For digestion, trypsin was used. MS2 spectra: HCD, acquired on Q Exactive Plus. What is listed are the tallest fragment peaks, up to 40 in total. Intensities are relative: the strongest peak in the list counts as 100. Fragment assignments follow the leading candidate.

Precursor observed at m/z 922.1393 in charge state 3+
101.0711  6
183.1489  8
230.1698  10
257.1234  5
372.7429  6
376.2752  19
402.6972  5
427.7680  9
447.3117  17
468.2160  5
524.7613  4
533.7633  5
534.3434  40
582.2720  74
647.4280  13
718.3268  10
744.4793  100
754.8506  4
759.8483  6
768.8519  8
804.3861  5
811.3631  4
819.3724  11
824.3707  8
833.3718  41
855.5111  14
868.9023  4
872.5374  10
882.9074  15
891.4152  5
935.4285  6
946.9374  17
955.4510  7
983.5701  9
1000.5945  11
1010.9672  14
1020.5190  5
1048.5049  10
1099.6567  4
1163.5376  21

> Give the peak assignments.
{"y(1) +K[TMT6plex]": 376.2752, "y(2) +A": 447.3117, "y(3) +S": 534.3434, "y(4) +L": 647.4280, "y(5) +P": 744.4793, "y(5)^2": 372.7429, "y(6) +Q": 872.5374, "y(7) +Q": 1000.5945, "y(8) +V": 1099.6567, "b(4)": 804.3861, "b(4)^2": 402.6972, "b(5) +M": 935.4285, "b(5)^2": 468.2160, "b(6) +L": 1048.5049, "b(6)^2": 524.7613, "b(7) +N[Deamidated]": 1163.5376, "b(7)^2": 582.2720, "b(10)^2 +GSQ": 718.3268, "b(11)^2 +T": 768.8519, "b(12)^2 +E": 833.3718, "b(13)^2 +V": 882.9074, "b(14)^2 +Q": 946.9374, "b(15)^2 +Q": 1010.9672, "y(6)-17": 855.5111, "y(6)-18^2": 427.7680, "y(7)-17": 983.5701, "b(11)-18^2": 759.8483, "b(12)-18^2": 824.3707, "a(6)": 1020.5190, "internal QQ": 257.1234, "immonium Q": 101.0711, "intact tag": 230.1698}

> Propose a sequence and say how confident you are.
[TMT6plex]-RC[Carbamidomethyl]EEMLN[Deamidated]GSQTEVQQPLSAK[TMT6plex]
Certainty: 99%
Could also be: none